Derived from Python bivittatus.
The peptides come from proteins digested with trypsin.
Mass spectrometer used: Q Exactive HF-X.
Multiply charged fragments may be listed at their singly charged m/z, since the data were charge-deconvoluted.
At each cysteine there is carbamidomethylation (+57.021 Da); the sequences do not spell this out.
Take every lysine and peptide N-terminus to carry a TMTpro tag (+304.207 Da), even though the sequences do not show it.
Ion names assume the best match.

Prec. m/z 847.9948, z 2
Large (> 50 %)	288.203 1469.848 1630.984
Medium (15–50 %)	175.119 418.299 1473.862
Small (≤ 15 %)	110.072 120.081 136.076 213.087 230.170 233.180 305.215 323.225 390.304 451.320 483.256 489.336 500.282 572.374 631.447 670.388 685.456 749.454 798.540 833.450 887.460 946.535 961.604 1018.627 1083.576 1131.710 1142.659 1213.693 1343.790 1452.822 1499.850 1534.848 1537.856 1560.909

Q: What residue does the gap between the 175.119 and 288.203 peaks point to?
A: Measured gap 113.084 versus residue mass 113.084: a match to leucine or isoleucine (L/I).

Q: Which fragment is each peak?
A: 288.203 [y2], 418.299 [b1], 175.119 [y1], 305.215 [whole tag], 1213.693 [y11-CH4SO], 390.304 [a1], 489.336 [b2], 798.540 [b5-CH4SO], 136.076 [Y immonium], 1018.627 [b7-CH4SO], 1131.710 [b8-CH4SO], 1142.659 [y10-CH4SO], 572.374 [b3-CH4SO], 500.282 [y4], 1343.790 [b10-CH4SO], 946.535 [y8], 685.456 [b4-CH4SO], 483.256 [y4-NH3], 833.450 [y7], 749.454 [b4], 670.388 [y6], 961.604 [b6-CH4SO]

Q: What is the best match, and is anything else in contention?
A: LAM[+15.9949]ILYGIPDIR (confidence 0.99)